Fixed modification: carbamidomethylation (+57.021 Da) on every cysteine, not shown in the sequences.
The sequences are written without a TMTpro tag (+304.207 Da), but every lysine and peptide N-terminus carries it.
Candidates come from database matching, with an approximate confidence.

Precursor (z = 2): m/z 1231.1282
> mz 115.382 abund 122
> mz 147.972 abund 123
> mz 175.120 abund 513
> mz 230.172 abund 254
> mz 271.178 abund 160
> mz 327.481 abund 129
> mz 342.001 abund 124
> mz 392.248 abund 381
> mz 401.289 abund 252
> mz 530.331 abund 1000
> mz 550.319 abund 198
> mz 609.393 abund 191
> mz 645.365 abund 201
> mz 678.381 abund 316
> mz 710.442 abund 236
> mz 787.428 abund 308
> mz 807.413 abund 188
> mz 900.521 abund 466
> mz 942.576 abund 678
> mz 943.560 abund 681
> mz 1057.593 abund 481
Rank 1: SSAQESTFFDDALIDELLR
Est. probability: 99%
Alternatives: none in contention
Formula: C102[13C]7H170N24[15N]2O38
Theoretical neutral mass: 2460.2345 Da
Precursor error: +3.0 ppm
Protein match: Synaptojanin-1 (Synj1, Q8CHC4)
Position in protein: 902-920
Neutral mass: 2460.242 Da
Explained peaks: {"175.120": "y1", "401.289": "y3", "530.331": "y4", "645.365": "y5", "942.576": "y8", "1057.593": "y9", "392.248": "b1", "550.319": "b3", "678.381": "b4", "807.413": "b5", "271.178": "y2-NH3"}

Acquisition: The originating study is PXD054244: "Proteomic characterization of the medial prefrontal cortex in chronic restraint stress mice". Biological source: Mus musculus. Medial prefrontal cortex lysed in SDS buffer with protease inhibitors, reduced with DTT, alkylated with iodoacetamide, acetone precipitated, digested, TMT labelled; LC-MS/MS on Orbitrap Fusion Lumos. Recorded for this sample: material: medial prefrontal cortex. Peptides were generated by digestion with trypsin. The mass spectrometer used for acquisition was Orbitrap Fusion Lumos.